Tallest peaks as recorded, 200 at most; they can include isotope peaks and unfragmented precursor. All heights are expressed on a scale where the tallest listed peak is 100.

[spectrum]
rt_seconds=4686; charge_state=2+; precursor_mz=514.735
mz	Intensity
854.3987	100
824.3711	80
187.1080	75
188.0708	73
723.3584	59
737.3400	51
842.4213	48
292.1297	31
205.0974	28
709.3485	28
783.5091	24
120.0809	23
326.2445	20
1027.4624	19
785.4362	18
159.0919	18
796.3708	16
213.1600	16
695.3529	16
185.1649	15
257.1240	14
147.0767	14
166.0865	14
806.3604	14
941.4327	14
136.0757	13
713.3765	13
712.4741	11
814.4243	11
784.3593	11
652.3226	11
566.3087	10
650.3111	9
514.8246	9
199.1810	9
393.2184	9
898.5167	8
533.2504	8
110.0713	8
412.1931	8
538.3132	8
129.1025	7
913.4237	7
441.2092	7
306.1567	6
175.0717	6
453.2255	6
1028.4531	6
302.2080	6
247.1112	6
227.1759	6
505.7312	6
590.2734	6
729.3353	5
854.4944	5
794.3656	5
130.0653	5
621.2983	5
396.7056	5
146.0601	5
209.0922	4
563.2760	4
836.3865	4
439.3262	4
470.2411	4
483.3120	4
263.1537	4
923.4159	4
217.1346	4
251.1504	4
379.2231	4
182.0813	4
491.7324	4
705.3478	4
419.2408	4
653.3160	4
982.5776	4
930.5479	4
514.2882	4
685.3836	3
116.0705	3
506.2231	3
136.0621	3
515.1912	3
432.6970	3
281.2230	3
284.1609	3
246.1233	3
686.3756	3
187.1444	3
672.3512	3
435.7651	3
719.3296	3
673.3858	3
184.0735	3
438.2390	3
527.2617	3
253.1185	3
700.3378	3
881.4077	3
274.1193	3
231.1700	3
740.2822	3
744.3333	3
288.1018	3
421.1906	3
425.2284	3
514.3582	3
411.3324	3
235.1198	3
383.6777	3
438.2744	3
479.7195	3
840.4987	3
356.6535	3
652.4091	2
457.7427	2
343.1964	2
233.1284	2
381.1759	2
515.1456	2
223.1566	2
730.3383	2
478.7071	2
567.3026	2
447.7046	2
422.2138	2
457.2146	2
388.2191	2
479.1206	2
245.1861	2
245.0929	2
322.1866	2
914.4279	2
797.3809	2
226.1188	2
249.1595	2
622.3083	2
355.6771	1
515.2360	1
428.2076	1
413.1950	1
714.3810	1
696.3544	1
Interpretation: SSMARGFSW
Assignment confidence: 0.99
Intensity explained: 39% | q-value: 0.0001 | Source protein: Amine oxidase [copper-containing] 3 (AOC3, Q16853) | Residues: 619-627 | Taxon: Homo sapiens | Stretches of unproven order: none
Peak identities:
* 120.0809 = immonium F
* 147.0767 = a2
* 159.0919 = immonium W
* 175.0717 = b2
* 205.0974 = y1
* 274.1193 = y2-H2O
* 288.1018 = b3-H2O
* 292.1297 = y2
* 421.1906 = y3-H2O
* 505.7312 = precursor-H2O^2
* 506.2231 = precursor-NH3^2
* 533.2504 = b5
* 590.2734 = b6
* 652.3226 = y5
* 705.3478 = y6-H2O
* 709.3485 = a7
* 719.3296 = b7-H2O
* 723.3584 = y6
* 737.3400 = b7
* 806.3604 = b8-H2O
* 824.3711 = b8
* 836.3865 = y7-H2O
* 854.3987 = y7
* 923.4159 = y8-H2O
* 941.4327 = y8

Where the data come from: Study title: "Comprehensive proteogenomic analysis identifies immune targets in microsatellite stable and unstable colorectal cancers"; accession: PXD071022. Sample species: Homo sapiens. The sample: material: primary tumor tissue (colon); clinical group: colorectal adenocarcinoma; extract: HLA class I peptides (W6/32 immunoprecipitation). Note that the peptides were measured with no protease digestion. Note that the instrument was Orbitrap Ascend.